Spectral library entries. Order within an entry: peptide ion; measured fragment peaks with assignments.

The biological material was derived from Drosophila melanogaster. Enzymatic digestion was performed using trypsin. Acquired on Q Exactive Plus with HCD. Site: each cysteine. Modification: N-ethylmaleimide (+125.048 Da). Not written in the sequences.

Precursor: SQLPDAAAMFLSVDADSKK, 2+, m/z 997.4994
147.11	4	y1
173.13	2	?
175.12	2	?
181.06	5	?
183.15	2	internal LP-28
185.09	4	internal PD-28
185.20	2	?
188.10	1	a2
199.07	5	b2-17
211.14	2	internal LP
213.09	4	internal PD
216.10	100	b2
216.13	2	internal SK
260.20	2	?
275.21	2	y2
284.12	11	internal PDA
284.16	2	?
311.17	2	b3-18
326.17	2	internal LPD
329.18	24	b3
355.16	10	internal PDAA
362.24	9	y3
374.24	2	?
397.21	2	internal LPDA
398.20	2	?
419.16	2	?
426.20	9	internal PDAAA
431.20	3	?
449.21	2	?
468.25	2	?
477.27	4	y4
481.24	3	?
499.21	1	?
532.24	2	?
539.28	2	?
548.30	9	y5
557.24	5	internal PDAAAM
559.25	2	?
570.25	2	?
577.26	2	?
583.26	2	?
584.31	3	a6
594.29	3	b6-18
601.27	4	?
612.30	5	b6
617.36	2	?
619.28	3	?
655.34	2	a7
663.33	11	y6
665.33	4	b7-18
683.34	5	b7
704.31	4	?
714.35	4	?
727.37	4	y14^2
730.44	2	?
732.36	2	?
736.36	2	b8-18
754.38	4	b8
762.40	5	y7
783.37	2	?
801.38	3	?
817.39	5	?
824.41	4	y16-18^2
833.41	62	y16^2
849.43	20	y8
875.98	12	?
881.45	2	?
885.41	3	b9
889.95	23	y17^2
914.47	2	?
955.97	3	?
962.52	14	y9
964.97	2	?
981.57	6	?
987.96	4	?
989.49	1	?
1032.48	2	b10
1045.57	22	?
1109.58	25	y10
1118.52	3	?
1145.56	2	b11
1158.66	3	?
1181.69	3	?
1240.62	24	y11
1245.69	15	?
1304.58	4	?
1311.66	26	y12
1358.77	4	?
1382.70	17	y13
1416.67	2	?
1453.74	8	y14
1459.81	2	?
1519.71	2	?
1537.72	1	?
1546.85	2	?
1568.76	5	y15
1647.80	3	y16-18
1665.59	1	?
1665.82	55	y16
1778.90	4	y17
Assignment confidence: confident

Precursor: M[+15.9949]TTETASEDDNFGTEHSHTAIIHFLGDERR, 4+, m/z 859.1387
249.09	78	b2
272.17	24	?
294.16	7	?
314.13	9	?
329.19	6	?
331.22	7	y2
332.11	5	internal SED
332.13	18	b3-18
350.14	10	b3
399.17	6	?
400.17	7	?
415.18	6	b4-64
443.16	5	?
460.26	13	y3
461.17	14	b4-18
479.18	14	b4
515.27	14	y8^2
562.22	10	b5-18
571.81	15	y9^2
580.23	9	b5
615.24	7	?
632.31	5	y5
633.26	10	b6-18
659.31	5	?
663.87	5	y11^2
693.02	8	?
714.39	12	y12^2
742.04	6	?
745.39	5	y6
779.72	21	y20^3
782.92	6	y13^2
783.42	10	y13^2 M+1
788.36	5	?
788.61	7	?
792.62	18	?
792.87	20	?
812.73	5	?
813.88	5	?
818.06	17	y21^3
826.44	16	y14^2
834.39	7	?
834.63	5	?
838.89	12	?
839.14	5	?
840.13	6	?
840.42	10	?
841.41	11	?
843.39	6	?
843.63	5	?
844.39	7	?
845.88	11	?
850.14	18	?
850.39	32	?
850.74	5	?
854.63	9	p-18^4
854.76	10	?
854.89	36	p-17^4
855.14	23	p-17^4 M+1
856.41	24	y22^3
860.87	8	?
887.75	5	?
893.42	12	?
894.97	19	y15^2
899.42	29	y23^3
917.09	5	?
922.43	13	?
928.43	100	y24^3
946.11	11	?
952.11	67	y25^3
959.49	13	y16^2
979.79	21	?
985.79	68	y26^3
1010.01	9	y17^2
1017.46	14	?
1022.80	20	?
1028.80	38	y27^3
1038.52	38	y18^2
1056.48	18	?
1060.48	6	?
1062.49	41	y28^3
1084.16	5	?
1090.50	10	?
1096.51	11	?
1099.49	8	?
1112.06	10	y19^2
1169.08	12	y20^2
1173.56	8	?
1194.61	6	?
1226.59	8	y21^2
1284.11	15	y22^2
1348.63	6	y23^2
1383.14	6	y24-18^2
1392.14	6	y24^2
1422.62	6	?
1427.65	5	y25^2
1444.61	8	?
1479.19	5	?
1521.70	6	?
1672.85	6	?
2805.79	6	?
Assignment confidence: confident

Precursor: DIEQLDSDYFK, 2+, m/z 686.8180
97.17	2	?
97.17	6	?
101.07	10	imm. Q
102.06	13	imm. E
110.07	13	?
120.08	18	imm. F
129.07	4	?
129.10	18	y1-18
130.09	10	y1-17
136.08	10	imm. Y
138.06	4	?
141.07	3	?
141.10	3	?
143.12	3	?
147.08	4	?
147.11	19	y1
155.08	3	?
156.10	2	?
157.13	2	?
171.11	6	?
173.13	3	?
175.12	15	?
183.11	4	?
183.15	2	?
185.17	11	?
197.13	4	?
199.18	3	?
200.14	5	?
201.12	100	a2
201.13	3	?
211.14	2	?
212.10	3	?
213.16	6	?
215.14	6	internal IE-28
228.13	3	?
229.12	28	b2
240.10	18	internal EQ-18
241.08	2	?
243.13	6	internal IE
244.09	4	?
251.15	2	?
258.11	12	internal EQ
260.20	4	?
283.14	3	?
294.18	12	y2
340.15	2	b3-18
343.21	7	?
353.18	4	?
358.16	10	b3
431.09	2	?
457.24	8	y3
468.21	3	b4-18
471.27	2	?
481.16	3	internal DSDY
486.22	5	b4
499.23	4	y8-18^2
527.26	4	?
530.29	3	?
542.21	2	?
556.25	3	?
563.26	3	?
564.25	4	y9-17^2
566.26	2	?
572.27	5	y4
574.26	4	?
582.30	2	?
593.85	4	?
599.77	3	?
600.31	3	?
645.33	3	?
659.30	14	y5
664.37	6	?
673.33	6	?
677.36	4	?
677.80	2	?
732.41	2	?
771.92	3	?
774.33	30	y6
777.88	2	?
802.37	24	?
809.91	2	?
828.36	3	?
841.91	3	?
866.51	2	?
868.43	4	?
881.52	6	?
886.46	5	?
887.41	23	y7
915.45	6	?
923.96	9	?
951.46	3	?
973.50	2	?
997.46	4	y8-18
998.45	12	y8-17
1015.47	14	y8
1087.55	2	?
1109.48	5	?
1116.58	4	?
1126.50	7	y9-18
1144.52	23	y9
Assignment confidence: confident

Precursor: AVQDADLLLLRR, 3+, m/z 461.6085
97.17	6	?
97.17	2	?
101.07	12	imm. Q
110.07	1	?
112.09	2	imm. R-17
117.10	1	?
120.08	4	?
128.11	2	?
129.10	3	?
135.36	1	?
136.08	2	?
143.06	1	?
143.12	79	a2
143.13	1	?
147.11	1	?
157.13	1	?
168.48	1	?
170.06	3	?
171.11	22	b2
173.13	3	?
175.12	14	y1
185.45	1	?
187.07	1	internal DA
199.18	1	?
211.11	2	?
215.14	1	?
216.10	1	internal QD-28
224.34	2	?
227.07	1	?
228.13	1	internal VQ
244.09	4	internal QD
279.20	2	y4^2
302.10	3	internal DAD
316.17	1	?
335.74	2	y5^2
359.03	5	?
383.77	1	y6-17^2
385.14	1	?
392.28	35	y6^2
398.90	15	?
413.13	2	?
416.26	1	?
417.89	1	?
427.28	2	y3-17
427.58	1	?
429.09	4	?
430.16	2	internal QDAD
440.30	1	?
440.79	2	y7-18^2
444.30	1	y3
445.12	1	?
449.80	12	y7^2
476.31	2	y8-18^2
485.31	34	y8^2
507.30	3	?
526.21	2	?
540.36	3	y4-17
542.83	42	y9^2
547.94	1	?
557.39	2	y4
589.34	5	?
597.85	28	y10-18^2
598.34	57	y10-17^2
606.86	100	y10^2
613.31	2	?
643.81	1	?
653.45	4	y5-17
656.39	5	y11^2
660.39	2	?
667.34	2	?
670.46	1	?
783.56	3	y6
867.53	1	?
890.11	1	?
952.60	1	y8-17
1000.52	1	?
1038.60	2	?
Assignment confidence: confident

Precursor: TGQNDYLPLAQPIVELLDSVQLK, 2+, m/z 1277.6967
183.15	1	internal LP-28
195.88	2	?
195.89	5	?
195.99	2	?
196.00	4	?
196.12	2	?
211.14	1	internal LP
243.11	1	internal QN
260.20	2	y2
282.18	1	internal PLA
287.14	3	b3
358.14	2	internal QND
371.23	1	y3-17
384.15	1	b4-17
388.26	3	y3
393.14	8	internal NDY
401.18	3	b4
410.24	5	internal PLAQ
415.16	4	internal GQND
464.14	2	?
470.20	1	?
481.17	4	?
487.32	2	y4
498.19	6	b5-18
499.18	5	b5-17
506.23	5	internal NDYL
516.21	10	b5
523.32	1	?
574.36	7	y5
584.27	2	?
589.26	2	?
590.25	1	?
607.27	3	?
611.28	2	?
616.23	2	?
620.38	2	internal PLAQPI
627.20	1	?
633.26	3	?
634.24	3	?
644.23	3	?
645.22	2	?
651.27	2	a6
661.26	7	b6-18
662.24	7	b6-17
679.27	10	b6
681.32	3	?
689.38	6	y6
691.30	2	?
719.45	2	?
730.31	2	?
740.29	2	?
746.35	2	?
747.33	6	?
756.33	1	?
757.32	8	?
758.31	4	?
764.36	6	a7
774.34	15	b7-18
775.33	13	b7-17
780.45	2	?
792.35	25	b7
802.47	4	y7
848.49	1	?
882.02	4	y16^2
889.41	1	b8
915.55	5	y8
938.56	2	y17^2
948.54	2	?
961.57	2	?
1002.49	4	b9
1044.59	7	y9
1045.61	2	?
1055.51	2	b10-18
1056.50	2	b10-17
1073.52	5	b10
1074.65	1	?
1094.61	2	?
1143.66	4	y10
1183.57	2	b11-18
1184.57	2	b11-17
1189.68	4	?
1201.59	7	b11
1207.69	1	?
1259.70	2	?
1353.80	41	y12
1358.79	1	?
1463.85	2	y13-18
1464.83	7	y13-17
1481.86	13	y13
1503.85	2	?
1552.90	13	y14
1616.93	2	?
1617.93	2	?
1665.98	3	y15
1745.03	2	y16-18
1746.02	4	y16-17
1763.03	100	y16
1876.12	11	y17
2039.19	2	y18
2040.18	3	y18 M+1
Assignment confidence: confident

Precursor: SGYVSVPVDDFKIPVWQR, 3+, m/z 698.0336
145.06	2	b2
159.11	3	internal VS-28
169.13	5	internal VP-28
175.12	3	y1
187.11	2	internal VS
187.60	1	?
193.10	2	internal GY-28
197.13	3	internal VP
214.10	2	?
221.09	1	internal GY
235.14	7	internal YV-28
242.10	1	?
263.10	3	internal DF
263.14	3	internal YV
284.16	1	internal SVP
303.18	2	y2
308.12	38	b3
312.16	5	internal PVD
313.15	4	?
332.16	2	internal YVS-18
350.17	1	internal YVS
362.17	2	?
377.15	2	?
378.13	1	internal DDF
379.20	5	a4
389.18	1	b4-18
395.16	1	?
407.19	5	b4
427.18	10	internal PVDD
431.19	2	?
448.22	3	?
466.23	1	a5
476.22	10	b5-18
489.26	3	y3
494.22	3	b5
516.27	1	?
537.32	1	y8^2
546.25	2	?
574.25	4	internal PVDDF
575.28	2	b6-18
588.33	1	y4
594.83	1	y9^2
619.31	1	?
652.34	4	y10^2
685.38	48	y5
701.88	3	y11^2
702.34	8	internal PVDDFK
741.40	2	y12-18^2
744.39	1	?
750.40	100	y12^2
750.98	2	?
797.42	4	?
798.46	14	y6
799.94	12	y13^2
815.43	10	?
843.45	30	y14^2
858.12	1	?
892.99	19	y15^2
926.56	9	y7
974.52	1	y16^2
1001.53	5	?
1073.63	9	y8
1100.59	1	?
1188.65	5	y9
1286.67	1	?
1303.68	5	y10
1402.75	2	y11
1499.81	7	y12
1573.38	1	?
Assignment confidence: confident